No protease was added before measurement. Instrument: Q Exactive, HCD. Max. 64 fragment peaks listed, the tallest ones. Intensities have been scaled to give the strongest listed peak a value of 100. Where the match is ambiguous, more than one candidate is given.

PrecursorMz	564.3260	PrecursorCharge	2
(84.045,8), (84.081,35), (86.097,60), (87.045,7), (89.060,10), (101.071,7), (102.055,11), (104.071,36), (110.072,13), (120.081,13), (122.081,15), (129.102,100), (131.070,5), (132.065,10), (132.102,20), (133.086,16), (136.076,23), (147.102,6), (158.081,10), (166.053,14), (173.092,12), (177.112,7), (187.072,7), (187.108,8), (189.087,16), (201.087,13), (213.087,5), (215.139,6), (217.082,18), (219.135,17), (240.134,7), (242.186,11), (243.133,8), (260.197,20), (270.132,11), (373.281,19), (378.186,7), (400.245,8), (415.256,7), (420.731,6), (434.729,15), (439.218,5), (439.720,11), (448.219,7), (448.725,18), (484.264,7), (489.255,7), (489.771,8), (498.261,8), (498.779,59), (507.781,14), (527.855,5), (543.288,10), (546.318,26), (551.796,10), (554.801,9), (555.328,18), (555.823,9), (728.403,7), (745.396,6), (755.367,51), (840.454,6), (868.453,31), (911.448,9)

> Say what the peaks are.
132.10 (y1), 260.20 (y2), 373.28 (y3), 543.29 (b4), 755.37 (b6), 378.19 (b6^2), 868.45 (b7), 434.73 (b7^2), 498.78 (b8^2), 242.19 (y2-H2O), 489.77 (b8-H2O^2), 840.45 (a7), 84.05 (imm(E-H2O)), 84.08 (imm(K-NH3)), 86.10 (imm(L/I)), 102.06 (imm(E))

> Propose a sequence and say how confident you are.
REKEPDLKL (confidence 95%)

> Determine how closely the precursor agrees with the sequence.
Calculated m/z: 564.3246; error: +2.5 ppm.

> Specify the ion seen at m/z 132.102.
At m/z 132.102 the ion is y1, which denotes the last residue (L), charge 1+.